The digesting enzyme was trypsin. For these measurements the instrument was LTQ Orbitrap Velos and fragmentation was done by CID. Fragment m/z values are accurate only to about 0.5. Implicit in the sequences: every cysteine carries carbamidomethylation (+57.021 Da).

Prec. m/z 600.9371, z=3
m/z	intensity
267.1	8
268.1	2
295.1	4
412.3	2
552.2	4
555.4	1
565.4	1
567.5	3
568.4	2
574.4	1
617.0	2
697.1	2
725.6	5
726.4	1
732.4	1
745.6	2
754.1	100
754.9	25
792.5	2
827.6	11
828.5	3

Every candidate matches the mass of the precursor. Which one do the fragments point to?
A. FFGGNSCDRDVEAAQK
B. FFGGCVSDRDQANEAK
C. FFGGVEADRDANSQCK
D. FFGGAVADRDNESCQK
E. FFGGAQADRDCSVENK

Select B (FFGGCVSDRDQANEAK). Matched b and y ions by option: 5 for A, 10 for B, 5 for C, 5 for D and 5 for E.

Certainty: 99%
Assignments: 267.1 [a2], 295.1 [b2], 567.5 [y10^2+], 617.0 [y11^2+], 697.1 [y12^2+], 725.6 [y13^2+], 754.1 [y14^2+], 827.6 [y15^2+]